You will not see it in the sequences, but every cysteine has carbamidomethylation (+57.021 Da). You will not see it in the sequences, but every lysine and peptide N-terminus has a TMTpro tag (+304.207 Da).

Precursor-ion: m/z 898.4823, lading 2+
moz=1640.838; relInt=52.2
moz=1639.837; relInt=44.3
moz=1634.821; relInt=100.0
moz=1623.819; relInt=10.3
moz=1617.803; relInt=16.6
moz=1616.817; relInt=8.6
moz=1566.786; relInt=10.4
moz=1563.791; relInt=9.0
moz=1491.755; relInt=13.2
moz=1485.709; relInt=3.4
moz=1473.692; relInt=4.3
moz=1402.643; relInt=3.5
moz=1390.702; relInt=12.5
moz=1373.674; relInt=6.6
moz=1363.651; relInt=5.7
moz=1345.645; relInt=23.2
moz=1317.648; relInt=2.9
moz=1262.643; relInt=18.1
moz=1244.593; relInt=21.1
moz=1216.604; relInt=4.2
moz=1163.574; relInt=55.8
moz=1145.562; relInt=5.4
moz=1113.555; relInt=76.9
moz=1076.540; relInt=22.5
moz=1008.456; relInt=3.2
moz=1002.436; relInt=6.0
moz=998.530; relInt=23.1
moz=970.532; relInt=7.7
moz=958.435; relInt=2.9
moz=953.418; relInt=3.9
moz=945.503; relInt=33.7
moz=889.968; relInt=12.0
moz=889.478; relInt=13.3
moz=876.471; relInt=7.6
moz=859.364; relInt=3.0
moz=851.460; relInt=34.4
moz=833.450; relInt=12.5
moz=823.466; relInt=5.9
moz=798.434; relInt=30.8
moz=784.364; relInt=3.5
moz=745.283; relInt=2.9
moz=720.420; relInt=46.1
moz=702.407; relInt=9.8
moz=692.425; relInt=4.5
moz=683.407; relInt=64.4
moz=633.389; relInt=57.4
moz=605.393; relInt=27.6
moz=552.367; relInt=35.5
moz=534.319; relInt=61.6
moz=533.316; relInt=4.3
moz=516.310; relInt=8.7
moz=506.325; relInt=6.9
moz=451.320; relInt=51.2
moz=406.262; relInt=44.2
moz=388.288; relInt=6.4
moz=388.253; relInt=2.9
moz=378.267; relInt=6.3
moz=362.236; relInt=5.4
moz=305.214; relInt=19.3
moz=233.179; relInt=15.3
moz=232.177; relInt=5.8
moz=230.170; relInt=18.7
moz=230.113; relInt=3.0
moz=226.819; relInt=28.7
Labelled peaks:
451.32,y1 +K
552.37,y2 +T
683.41,y3 +M
798.43,y4 +D
945.50,y5 +F
1076.54,y6 +M
1163.57,y7 +S
1262.64,y8 +V
1390.70,y9 +Q
406.26,b1 +T
534.32,b2 +Q
633.39,b3 +V
720.42,b4 +S
851.46,b5 +M
998.53,b6 +F
1113.56,b7 +D
1244.59,b8 +M
1345.65,b9 +T
1145.56,y7-H2O
1373.67,y9-NH3
516.31,b2-H2O
702.41,b4-H2O
833.45,b5-H2O
378.27,a1
506.33,a2
605.39,a3
692.43,a4
823.47,a5
970.53,a6
1216.60,a8
1317.65,a9
889.48,precursor-H2O++
889.97,precursor-NH3++
305.21,tag ion
Leading candidate: TQVSMFDMTK
Match confidence: 99%
Molecular formula: C66[13C]14H132N14[15N]4O23S2
Mass error: -0.3 ppm
Explained intensity: 68%
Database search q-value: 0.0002
From protein: DM2 domain-containing protein (Bd1337, Q6MNC2)
Observed mass: 1794.950 Da
Order not shown by the fragments: none

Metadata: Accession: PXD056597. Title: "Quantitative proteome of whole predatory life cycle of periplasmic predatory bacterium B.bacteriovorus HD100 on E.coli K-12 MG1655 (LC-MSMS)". The sample originates from Bdellovibrio bacteriovorus HD100. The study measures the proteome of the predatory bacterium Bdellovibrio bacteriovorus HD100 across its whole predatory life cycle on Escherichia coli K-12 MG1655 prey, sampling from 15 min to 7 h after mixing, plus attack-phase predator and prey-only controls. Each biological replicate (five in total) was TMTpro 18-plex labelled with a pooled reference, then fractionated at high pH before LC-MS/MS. enzyme=trypsin. Acquired on Orbitrap Fusion Lumos.